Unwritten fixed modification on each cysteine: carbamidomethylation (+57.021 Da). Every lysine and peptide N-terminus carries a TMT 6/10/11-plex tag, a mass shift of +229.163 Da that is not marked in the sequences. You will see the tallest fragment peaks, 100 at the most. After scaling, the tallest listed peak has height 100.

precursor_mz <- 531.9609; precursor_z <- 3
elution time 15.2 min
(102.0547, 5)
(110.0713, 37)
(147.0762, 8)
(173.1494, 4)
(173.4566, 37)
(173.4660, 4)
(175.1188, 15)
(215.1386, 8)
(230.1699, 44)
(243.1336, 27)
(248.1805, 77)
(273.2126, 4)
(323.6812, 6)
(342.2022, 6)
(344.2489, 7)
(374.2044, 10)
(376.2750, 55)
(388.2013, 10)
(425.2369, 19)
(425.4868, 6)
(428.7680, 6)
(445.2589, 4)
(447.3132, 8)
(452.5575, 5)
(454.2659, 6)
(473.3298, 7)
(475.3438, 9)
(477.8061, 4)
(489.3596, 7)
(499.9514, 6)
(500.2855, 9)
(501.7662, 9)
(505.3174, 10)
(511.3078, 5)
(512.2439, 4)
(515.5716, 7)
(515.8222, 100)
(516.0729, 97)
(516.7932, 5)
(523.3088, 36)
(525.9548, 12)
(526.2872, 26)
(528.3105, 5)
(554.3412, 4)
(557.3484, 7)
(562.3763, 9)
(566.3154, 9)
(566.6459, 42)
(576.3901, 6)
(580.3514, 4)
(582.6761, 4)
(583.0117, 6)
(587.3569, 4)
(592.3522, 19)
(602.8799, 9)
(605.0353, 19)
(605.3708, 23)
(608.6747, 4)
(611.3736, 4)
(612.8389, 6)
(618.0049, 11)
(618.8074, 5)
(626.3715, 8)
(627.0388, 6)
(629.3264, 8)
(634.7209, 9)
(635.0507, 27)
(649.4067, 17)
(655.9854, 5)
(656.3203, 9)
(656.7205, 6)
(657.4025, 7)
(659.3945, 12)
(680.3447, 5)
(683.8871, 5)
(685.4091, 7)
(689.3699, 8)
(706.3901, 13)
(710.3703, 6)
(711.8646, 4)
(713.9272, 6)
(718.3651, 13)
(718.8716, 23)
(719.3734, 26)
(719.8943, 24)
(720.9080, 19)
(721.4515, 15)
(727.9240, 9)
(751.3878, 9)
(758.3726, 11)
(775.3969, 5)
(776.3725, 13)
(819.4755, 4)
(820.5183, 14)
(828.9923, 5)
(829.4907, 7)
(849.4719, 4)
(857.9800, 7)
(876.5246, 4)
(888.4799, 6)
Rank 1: RMEELNSEK
Reliability: 99%
Chemical formula: C61[13C]8H118N16[15N]2O22S
Calculated monoisotopic mass: 1592.8598 Da
Precursor error: +0.7 ppm
Cleavages seen: 6 of 8
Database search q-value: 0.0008
Protein: Glycogen debranching enzyme (AGL, P35573)
Species: Homo sapiens
Precursor neutral mass: 1592.861 Da
Residues the ladder does not order: R1-E3
Annotated peaks: imm(E) (102.0547) | tag ion (230.1699) | b3^2 (323.6812) | y1 (376.2750) | b4^2 (388.2013) | b2-NH3 (500.2855) | b6^2 (501.7662) | y2 (505.3174) | precursor-H2O^3 (525.9548) | precursor-NH3^3 (526.2872) | y3 (592.3522) | b3-NH3 (629.3264) | y4-NH3 (689.3699) | y4 (706.3901) | b4-NH3 (758.3726) | b4 (775.3969) | y5 (819.4755) | b5 (888.4799)

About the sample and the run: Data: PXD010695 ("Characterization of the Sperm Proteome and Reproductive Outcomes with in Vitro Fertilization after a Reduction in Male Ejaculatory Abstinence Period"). The sample material stems from Homo sapiens. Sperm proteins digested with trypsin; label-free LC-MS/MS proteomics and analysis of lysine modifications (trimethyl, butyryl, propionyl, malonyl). Experimental condition: material: sperm from semen; clinical group: normal. Digested with trypsin. Instrument: Orbitrap Fusion, HCD.